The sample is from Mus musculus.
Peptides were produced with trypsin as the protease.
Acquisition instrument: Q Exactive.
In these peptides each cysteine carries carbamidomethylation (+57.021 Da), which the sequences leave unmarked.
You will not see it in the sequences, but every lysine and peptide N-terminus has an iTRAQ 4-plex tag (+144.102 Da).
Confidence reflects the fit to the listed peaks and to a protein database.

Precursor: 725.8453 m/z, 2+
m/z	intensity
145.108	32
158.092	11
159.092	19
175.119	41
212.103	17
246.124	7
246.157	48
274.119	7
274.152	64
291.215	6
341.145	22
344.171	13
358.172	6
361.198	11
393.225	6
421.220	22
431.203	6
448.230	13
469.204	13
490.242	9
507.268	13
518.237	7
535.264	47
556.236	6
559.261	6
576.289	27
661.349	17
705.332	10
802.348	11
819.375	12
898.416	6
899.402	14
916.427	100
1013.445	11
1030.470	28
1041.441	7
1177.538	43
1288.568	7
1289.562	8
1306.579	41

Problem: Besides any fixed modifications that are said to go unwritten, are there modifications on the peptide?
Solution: The answer is no.

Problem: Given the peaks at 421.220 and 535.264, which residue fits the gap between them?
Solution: For a gap of 114.044, the match is asparagine (N), with residue mass 114.043.

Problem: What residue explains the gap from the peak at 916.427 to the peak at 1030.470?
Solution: The match is asparagine (N): gap 114.043, residue mass 114.043.

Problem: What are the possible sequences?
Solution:
1) EFNPNEQSWR (99%)

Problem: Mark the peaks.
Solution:
916.427 → y7
274.152 → b1
246.157 → a1
535.264 → b3
1177.538 → y9
175.119 → y1
145.108 → cleaved tag
1030.470 → y8
576.289 → y4
341.145 → internal PNE
421.220 → b2
159.092 → W immonium
212.103 → internal NP
899.402 → y7-NH3
507.268 → a3
344.171 → y2-NH3
469.204 → internal PNEQ
448.230 → y3
819.375 → y6
1013.445 → y8-NH3
802.348 → y6-NH3
361.198 → y2
158.092 → y1-NH3
705.332 → y5
274.119 → internal SW
518.237 → b3-NH3
246.124 → internal SW-CO
559.261 → y4-NH3
393.225 → a2
431.203 → y3-NH3
556.236 → internal PNEQS
898.416 → y7-H2O

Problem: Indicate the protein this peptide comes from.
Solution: DnaJ homolog subfamily A member 4 (Dnaja4, Q9JMC3), residues 366 to 375.

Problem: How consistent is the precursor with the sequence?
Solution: Calc. m/z 725.8452, error +0.1 ppm.

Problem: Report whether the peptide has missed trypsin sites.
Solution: Zero.

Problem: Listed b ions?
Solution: b1, b2 and b3.